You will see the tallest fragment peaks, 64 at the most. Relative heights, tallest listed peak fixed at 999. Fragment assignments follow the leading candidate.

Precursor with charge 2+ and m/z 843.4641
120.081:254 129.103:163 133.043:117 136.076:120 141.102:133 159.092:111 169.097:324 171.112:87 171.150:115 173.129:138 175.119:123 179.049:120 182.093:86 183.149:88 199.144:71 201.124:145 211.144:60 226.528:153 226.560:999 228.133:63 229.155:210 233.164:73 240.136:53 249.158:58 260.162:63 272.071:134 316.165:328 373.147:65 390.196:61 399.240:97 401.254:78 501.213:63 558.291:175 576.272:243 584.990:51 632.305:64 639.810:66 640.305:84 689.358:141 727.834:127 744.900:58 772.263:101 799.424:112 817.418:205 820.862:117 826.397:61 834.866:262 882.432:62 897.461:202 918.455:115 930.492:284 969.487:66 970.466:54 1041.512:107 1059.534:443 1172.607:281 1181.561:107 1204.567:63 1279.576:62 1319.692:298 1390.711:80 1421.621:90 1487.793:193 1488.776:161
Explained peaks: y1 +R = 175.12; y5 = 576.27; y6 +I = 689.36; y7 +Q = 817.42; y8 +I = 930.49; y9 +E = 1059.53; y10 +I = 1172.61; y11 +F = 1319.69; y12 +A = 1390.71; y13 +P = 1487.79; b2 +VV = 199.14; y9-H2O = 1041.51; a2 = 171.15; PAF internal = 316.17; PAFIE internal = 558.29; immonium F = 120.08
Top hit: VVPAFIEIQIGNETR
Certainty: firm
Alternative assignments: none in contention
Formula: C76H124N20O23
Calculated monoisotopic mass: 1684.9148 Da
Precursor error: -0.7 ppm
Bonds covered: 10 of 14
Protein match: Stage V sporulation protein S (CBS1_00180, A0ABX5QQ55)
Residues: 62-76
Taxon: Fervidobacterium changbaicum
Order not fixed by the main ion series: G11-T14

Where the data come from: The sample was sourced from Fervidobacterium changbaicum. Bead-beating protein extraction, short SDS-PAGE migration, single band excision, cysteine alkylation, trypsin digestion; Exploris 480 data-dependent acquisition, label-free spectral counting. Sample details: strain: CBS-1; genome: CP026721. Protein cleavage by trypsin. Mass spectrometer: Orbitrap Exploris 480.